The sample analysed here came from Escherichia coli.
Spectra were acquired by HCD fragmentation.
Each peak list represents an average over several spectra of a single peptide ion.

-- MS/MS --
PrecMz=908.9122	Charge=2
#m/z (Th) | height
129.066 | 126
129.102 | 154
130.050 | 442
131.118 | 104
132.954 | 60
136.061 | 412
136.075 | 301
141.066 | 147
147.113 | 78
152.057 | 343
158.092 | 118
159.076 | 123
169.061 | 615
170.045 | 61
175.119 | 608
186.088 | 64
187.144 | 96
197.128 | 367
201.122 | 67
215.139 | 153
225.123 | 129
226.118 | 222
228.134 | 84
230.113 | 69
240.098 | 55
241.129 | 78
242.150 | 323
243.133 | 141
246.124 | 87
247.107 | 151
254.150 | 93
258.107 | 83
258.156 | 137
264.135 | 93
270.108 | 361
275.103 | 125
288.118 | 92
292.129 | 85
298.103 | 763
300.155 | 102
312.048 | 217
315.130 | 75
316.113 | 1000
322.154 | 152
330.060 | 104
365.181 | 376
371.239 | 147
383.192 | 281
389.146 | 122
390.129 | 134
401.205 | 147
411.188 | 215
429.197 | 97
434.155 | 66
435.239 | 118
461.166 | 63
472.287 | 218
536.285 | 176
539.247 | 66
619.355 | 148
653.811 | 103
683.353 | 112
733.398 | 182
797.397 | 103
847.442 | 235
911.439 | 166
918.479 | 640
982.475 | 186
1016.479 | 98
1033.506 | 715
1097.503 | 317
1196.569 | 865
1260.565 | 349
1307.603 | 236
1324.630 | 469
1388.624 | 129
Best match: EGEIQYDANNFTLM(+15.99)R 99%
Modified residues: oxidation on M14
Formula: C77H117N21O28S
Residues whose order the peaks leave open: E1-E3
What each peak is: 175.12 = y1+; 322.15 = y2+; 435.24 = y3+; 536.29 = y4+; 683.35 = y5+; 797.40 = y6+; 911.44 = y7+; 982.48 = y8+; 1097.50 = y9+; 1260.57 = y10+; 1388.62 = y11+; 316.11 = b3+; 429.20 = b4+; 158.09 = y1-NH3+; 258.16 = y2-CH4SO+; 371.24 = y3-CH4SO+; 472.29 = y4-CH4SO+; 619.36 = y5-CH4SO+; 733.40 = y6-CH4SO+; 847.44 = y7-CH4SO+; 918.48 = y8-CH4SO+; 1033.51 = y9-CH4SO+; 1196.57 = y10-CH4SO+; 1324.63 = y11-CH4SO+; 169.06 = b2-H2O+; 298.10 = b3-H2O+; 411.19 = b4-H2O+; 539.25 = b5-H2O+; 159.08 = a2+; 288.12 = a3+; 401.21 = a4+; 300.16 = int(GEI); 136.08 = Y immonium